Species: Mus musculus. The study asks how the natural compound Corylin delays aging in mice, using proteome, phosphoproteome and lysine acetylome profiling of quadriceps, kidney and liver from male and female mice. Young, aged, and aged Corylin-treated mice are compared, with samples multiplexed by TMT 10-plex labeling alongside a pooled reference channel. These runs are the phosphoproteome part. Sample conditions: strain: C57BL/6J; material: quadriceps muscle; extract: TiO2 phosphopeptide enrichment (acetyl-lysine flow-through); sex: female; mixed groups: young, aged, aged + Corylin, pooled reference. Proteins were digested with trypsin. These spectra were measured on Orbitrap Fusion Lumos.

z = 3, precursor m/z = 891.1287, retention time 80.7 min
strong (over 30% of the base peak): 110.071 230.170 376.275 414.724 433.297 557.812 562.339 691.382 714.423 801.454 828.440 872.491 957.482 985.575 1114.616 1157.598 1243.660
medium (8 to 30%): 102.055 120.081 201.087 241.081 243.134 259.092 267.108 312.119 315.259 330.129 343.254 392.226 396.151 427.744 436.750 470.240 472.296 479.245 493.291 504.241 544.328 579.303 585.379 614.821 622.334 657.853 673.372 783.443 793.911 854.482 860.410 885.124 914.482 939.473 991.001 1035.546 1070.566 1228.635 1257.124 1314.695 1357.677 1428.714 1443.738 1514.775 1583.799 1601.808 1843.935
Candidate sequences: {"[TMT6plex]-LELQ[Deamidated]SALEEAEASLEHEEGK[TMT6plex]": "very strong, 99%"}
PTMs: a TMT 6/10/11-plex tag on the N-terminus, deamidation on Q4 and a TMT 6/10/11-plex tag on K20; Mass error: +0.0 ppm; Residues the ladder does not order: none
Annotation: E immonium 102.055 | H immonium 110.071 | int(EA) 201.087 | whole tag 230.170 | int(EE-H2O) 241.081 | int(EL) 243.134 | int(EE) 259.092 | int(EH) 267.108 | int(EEA-H2O) 312.119 | a1 315.259 | int(EEA) 330.129 | b1 343.254 | y1 376.275 | int(EHE) 396.151 | y5 2+ 414.724 | y2 433.297 | y6-H2O 2+ 470.240 | b2 472.296 | y6 2+ 479.245 | y3-H2O 544.328 | y3 562.339 | y8 2+ 579.303 | b3 585.379 | y9 2+ 614.821 | y4-H2O 673.372 | y4 691.382 | b4 714.423 | b5-H2O 783.443 | b5 801.454 | y5 828.440 | b6-H2O 854.482 | b6 872.491 | prec-H2O 3+ 885.124 | y6-H2O 939.473 | y6 957.482 | b7 985.575 | b16 2+ 991.001 | y7 1070.566 | b8 1114.616 | y8 1157.598 | y9 1228.635 | b9 1243.660 | b10 1314.695 | y10 1357.677 | y11 1428.714 | b11 1443.738 | b12 1514.775 | b13-H2O 1583.799 | b13 1601.808 | b15 1843.935